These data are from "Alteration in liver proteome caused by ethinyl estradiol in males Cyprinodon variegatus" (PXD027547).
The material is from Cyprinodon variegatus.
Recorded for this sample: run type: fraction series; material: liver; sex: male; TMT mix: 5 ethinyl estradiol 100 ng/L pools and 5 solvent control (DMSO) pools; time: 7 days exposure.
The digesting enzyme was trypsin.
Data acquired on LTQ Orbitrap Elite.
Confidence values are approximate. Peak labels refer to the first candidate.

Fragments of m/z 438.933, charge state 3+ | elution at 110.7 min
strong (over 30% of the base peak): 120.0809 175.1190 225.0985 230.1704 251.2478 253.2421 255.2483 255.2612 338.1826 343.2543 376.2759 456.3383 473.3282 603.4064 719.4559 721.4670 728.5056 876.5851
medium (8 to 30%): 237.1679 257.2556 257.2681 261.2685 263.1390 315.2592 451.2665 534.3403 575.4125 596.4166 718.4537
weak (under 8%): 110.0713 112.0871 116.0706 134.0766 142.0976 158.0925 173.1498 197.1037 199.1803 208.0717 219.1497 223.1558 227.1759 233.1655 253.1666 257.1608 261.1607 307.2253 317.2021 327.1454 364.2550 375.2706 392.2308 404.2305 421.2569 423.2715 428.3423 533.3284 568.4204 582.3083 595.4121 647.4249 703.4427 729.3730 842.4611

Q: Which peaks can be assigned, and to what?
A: 110.0713 (imm H), 120.0809 (imm F), 197.1037 (a2+), 225.0985 (b2+), 230.1704 (tag ion), 237.1679 (y2++), 338.1826 (b3+), 376.2759 (y1+), 423.2715 (a4+), 451.2665 (b4+), 473.3282 (y2+), 582.3083 (b5+), 729.3730 (b6+), 842.4611 (b7+)

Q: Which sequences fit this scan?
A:
1. SHILMFLPK[TMT6plex]: 0.99

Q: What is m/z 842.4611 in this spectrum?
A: Assignment for m/z 842.4611: b7+, i.e. the first 7 residues (SHILMFL), charge 1+.

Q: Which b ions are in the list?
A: b2, b3, b4, b5, b6 and b7.

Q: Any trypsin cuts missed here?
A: No missed sites.